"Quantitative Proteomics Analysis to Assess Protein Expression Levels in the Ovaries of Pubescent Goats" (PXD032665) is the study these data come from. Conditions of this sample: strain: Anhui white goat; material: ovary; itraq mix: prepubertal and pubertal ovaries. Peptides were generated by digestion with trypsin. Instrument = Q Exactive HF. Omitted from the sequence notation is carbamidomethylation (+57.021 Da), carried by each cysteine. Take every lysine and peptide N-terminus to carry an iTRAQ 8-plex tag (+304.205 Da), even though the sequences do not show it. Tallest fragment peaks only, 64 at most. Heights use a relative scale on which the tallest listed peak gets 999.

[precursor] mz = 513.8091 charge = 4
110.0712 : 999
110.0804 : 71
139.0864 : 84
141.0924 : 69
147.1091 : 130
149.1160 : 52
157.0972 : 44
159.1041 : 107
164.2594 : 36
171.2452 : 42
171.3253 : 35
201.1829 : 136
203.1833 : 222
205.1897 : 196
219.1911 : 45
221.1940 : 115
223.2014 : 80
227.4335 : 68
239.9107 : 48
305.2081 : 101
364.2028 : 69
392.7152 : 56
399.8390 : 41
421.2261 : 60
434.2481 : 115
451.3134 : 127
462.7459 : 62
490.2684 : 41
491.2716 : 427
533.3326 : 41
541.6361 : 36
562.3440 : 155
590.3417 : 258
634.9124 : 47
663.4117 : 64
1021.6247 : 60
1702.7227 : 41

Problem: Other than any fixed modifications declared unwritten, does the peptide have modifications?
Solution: No reportable modification.

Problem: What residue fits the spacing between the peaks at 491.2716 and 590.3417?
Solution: The gap is 99.0701, which matches valine (V), residue mass 99.0684.

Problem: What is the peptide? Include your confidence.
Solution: EGVHGGTLNKK
Estimated confidence: 99%

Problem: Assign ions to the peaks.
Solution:
110.0712,immonium H
157.0972,int(GV)
305.2081,tag ion
364.2028,b4²⁺
392.7152,b5²⁺
421.2261,b6²⁺
434.2481,b1
451.3134,y1
462.7459,b7-H2O²⁺
491.2716,b2
562.3440,a3
590.3417,b3
634.9124,y6²⁺
663.4117,y7²⁺

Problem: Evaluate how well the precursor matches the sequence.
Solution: Theory gives m/z 513.8137; the error is then -8.9 ppm.

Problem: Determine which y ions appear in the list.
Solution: y1, y6 and y7.

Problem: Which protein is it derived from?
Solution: Profilin (A0A8C2N9B5), residues 68 to 78.

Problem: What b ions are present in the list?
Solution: b1, b2, b3, b4, b5 and b6.